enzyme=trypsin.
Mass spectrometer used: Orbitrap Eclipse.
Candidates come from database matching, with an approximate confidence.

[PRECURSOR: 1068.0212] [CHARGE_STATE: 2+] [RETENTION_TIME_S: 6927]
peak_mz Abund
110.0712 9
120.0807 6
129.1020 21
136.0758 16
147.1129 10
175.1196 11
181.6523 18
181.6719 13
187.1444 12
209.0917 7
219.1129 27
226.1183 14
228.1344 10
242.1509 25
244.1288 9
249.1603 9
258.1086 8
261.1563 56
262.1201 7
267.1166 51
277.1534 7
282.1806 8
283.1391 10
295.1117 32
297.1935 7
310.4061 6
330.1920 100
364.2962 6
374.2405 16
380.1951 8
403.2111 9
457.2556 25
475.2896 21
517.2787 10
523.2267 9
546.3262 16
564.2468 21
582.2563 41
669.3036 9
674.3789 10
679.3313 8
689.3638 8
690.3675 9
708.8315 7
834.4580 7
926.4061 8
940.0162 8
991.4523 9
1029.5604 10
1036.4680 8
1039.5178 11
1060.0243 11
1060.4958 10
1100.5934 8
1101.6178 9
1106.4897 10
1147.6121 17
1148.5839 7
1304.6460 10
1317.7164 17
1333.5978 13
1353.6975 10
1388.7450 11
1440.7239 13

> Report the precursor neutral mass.
2134.028 Da, from (m/z − 1.00728) × 2.

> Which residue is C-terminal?
Lysine [K].

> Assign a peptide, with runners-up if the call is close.
YMIDFNNHANLQQATINK (0.99)

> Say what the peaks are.
110.07 immonium H
120.08 immonium F
129.10 y1-H2O+
136.08 immonium Y
147.11 y1+
244.13 y2-NH3+
261.16 y2+
267.12 a2+
295.11 b2+
374.24 y3+
380.20 a3+
475.29 y4+
523.23 b4+
546.33 y5+
674.38 y6+
1029.56 y9+
1100.59 y10+
1106.49 b9+
1333.60 b11+

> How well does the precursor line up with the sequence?
The expected m/z is 1068.0206, making the error +0.6 ppm.

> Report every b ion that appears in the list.
b2, b4, b9 and b11.

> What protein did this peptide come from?
Conserved protein (Rv0455c, O53740), residues 67 to 84.

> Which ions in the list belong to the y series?
y1, y2, y3, y4, y5, y6, y9 and y10.